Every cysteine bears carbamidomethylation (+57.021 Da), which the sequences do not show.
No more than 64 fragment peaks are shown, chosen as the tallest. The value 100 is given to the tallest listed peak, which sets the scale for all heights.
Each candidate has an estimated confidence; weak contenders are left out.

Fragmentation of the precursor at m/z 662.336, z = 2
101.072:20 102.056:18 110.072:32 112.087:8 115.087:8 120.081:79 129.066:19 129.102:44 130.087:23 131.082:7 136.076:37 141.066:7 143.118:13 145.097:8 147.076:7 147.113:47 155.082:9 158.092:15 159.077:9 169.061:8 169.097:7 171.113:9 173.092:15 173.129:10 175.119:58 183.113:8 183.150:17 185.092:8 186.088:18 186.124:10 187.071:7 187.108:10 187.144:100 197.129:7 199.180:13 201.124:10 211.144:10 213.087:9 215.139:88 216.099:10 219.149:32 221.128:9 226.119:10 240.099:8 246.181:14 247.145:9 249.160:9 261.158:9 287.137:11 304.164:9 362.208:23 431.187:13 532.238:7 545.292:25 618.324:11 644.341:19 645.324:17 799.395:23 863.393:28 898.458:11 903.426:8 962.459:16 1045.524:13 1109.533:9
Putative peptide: TLFVGNM[Oxidation]PSDVK, probability 99%
PTMs: oxidation on M7; Calculated mass: 1322.6540 Da; Matched intensity: 46%; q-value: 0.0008; From protein: RRM domain-containing protein (grld-1, H2KYB8); Position in protein: 170-181; Protein's organism: Caenorhabditis elegans; Precursor neutral mass: 1322.657 Da
Peak labels:
147.113  y1
246.181  y2
545.292  y5
863.393  y8
962.459  y9
1109.533  y10
215.139  b2
362.208  b3
129.102  y1-H2O
130.087  y1-NH3
799.395  y8-CH4SO
898.458  y9-CH4SO
197.129  b2-H2O
187.144  a2
304.164  FVG internal
120.081  imm F

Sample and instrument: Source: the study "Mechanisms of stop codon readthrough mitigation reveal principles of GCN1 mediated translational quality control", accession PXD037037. Species listed for the study: Caenorhabditis elegans and Homo sapiens. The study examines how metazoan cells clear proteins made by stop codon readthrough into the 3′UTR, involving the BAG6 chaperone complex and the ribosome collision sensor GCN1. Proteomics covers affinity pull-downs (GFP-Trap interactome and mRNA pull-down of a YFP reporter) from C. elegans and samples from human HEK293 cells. Digestion of the proteins employed trypsin. The mass spectrometer used was Q Exactive HF, with HCD as the fragmentation method.